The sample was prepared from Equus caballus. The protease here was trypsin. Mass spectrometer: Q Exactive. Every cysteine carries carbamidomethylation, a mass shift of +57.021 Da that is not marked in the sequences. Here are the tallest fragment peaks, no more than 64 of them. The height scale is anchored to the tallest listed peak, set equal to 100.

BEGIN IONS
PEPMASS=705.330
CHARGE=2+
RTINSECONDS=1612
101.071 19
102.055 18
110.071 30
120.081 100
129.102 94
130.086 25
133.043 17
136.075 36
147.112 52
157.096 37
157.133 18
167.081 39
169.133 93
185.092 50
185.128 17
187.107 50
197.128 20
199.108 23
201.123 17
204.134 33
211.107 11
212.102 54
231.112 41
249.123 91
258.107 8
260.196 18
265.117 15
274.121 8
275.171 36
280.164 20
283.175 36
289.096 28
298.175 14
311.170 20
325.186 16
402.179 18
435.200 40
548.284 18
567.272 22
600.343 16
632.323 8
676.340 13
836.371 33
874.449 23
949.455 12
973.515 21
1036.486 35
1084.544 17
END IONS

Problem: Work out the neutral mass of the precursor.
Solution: The neutral mass is 1408.645 Da, from (m/z − 1.00728) × 2.

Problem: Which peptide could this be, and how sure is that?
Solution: EFPSLCQLCAGK [99%]

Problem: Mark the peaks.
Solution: [(101.071, "imm. Q"), (102.055, "a1"), (120.081, "imm. F"), (129.102, "y1-H2O"), (130.086, "y1-NH3"), (133.043, "imm. C(cam)"), (147.112, "y1"), (187.107, "y2-NH3"), (204.134, "y2"), (249.123, "a2"), (275.171, "y3"), (280.164, "PSL-H2O internal"), (289.096, "CAG internal"), (298.175, "PSL internal"), (402.179, "LCQ internal"), (435.200, "y4"), (548.284, "y5"), (567.272, "y10(2+)"), (676.340, "y6"), (836.371, "y7"), (949.455, "y8"), (1036.486, "y9")]